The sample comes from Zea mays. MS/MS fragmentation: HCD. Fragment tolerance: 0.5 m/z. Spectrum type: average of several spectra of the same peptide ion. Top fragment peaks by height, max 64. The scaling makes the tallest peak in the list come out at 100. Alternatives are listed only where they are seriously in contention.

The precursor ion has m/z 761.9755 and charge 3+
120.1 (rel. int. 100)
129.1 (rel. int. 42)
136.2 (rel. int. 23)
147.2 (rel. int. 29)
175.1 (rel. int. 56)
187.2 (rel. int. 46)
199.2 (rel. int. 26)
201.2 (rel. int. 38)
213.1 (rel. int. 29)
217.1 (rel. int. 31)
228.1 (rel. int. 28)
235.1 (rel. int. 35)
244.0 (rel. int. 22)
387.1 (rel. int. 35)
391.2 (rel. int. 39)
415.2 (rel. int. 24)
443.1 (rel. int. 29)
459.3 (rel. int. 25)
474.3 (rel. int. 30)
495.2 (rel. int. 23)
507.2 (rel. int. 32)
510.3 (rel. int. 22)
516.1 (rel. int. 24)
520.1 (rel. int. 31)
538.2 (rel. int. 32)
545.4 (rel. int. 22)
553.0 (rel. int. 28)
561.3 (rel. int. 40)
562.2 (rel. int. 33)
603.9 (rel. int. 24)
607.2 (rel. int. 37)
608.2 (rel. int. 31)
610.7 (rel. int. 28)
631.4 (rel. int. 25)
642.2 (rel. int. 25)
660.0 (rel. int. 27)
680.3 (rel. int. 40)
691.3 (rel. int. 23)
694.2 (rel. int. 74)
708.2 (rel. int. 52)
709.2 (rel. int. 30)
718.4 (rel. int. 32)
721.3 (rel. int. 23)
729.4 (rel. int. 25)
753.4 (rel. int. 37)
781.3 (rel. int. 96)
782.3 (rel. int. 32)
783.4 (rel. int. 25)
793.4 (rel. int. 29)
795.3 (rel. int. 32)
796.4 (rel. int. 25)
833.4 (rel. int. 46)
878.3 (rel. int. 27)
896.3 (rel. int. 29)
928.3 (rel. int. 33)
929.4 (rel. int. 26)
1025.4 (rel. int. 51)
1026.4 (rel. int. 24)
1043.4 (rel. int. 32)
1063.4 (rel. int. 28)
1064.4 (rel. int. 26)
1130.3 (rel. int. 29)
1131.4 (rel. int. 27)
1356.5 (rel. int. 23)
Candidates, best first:
1. RDDSSFSTEESDFSSSETDR (prob. 0.99)
Mods: none
Molecular formula: C90H134N26O44
Calculated mass: 2282.9047 Da
Share of listed intensity explained: 46%
Backbone bonds with an ion: 16 of 19
Order taken from the database: R1-D3, T18-D19
Assignments: Imm-F 120.1; a1 129.1; y1 175.1; a2 244.0; b3 387.1; y3 391.2; b4 474.3; y4 520.1; b5 561.3; y5 607.2; b6-NH3 691.3; y6 694.2; b6 708.2; b6 M+1 709.2; y7 781.3; y7 M+1 782.3; b7 795.3; b8-H2O 878.3; b8 896.3; y8 928.3; b9 1025.4; y9 1043.4; y10 1130.3; b12 1356.5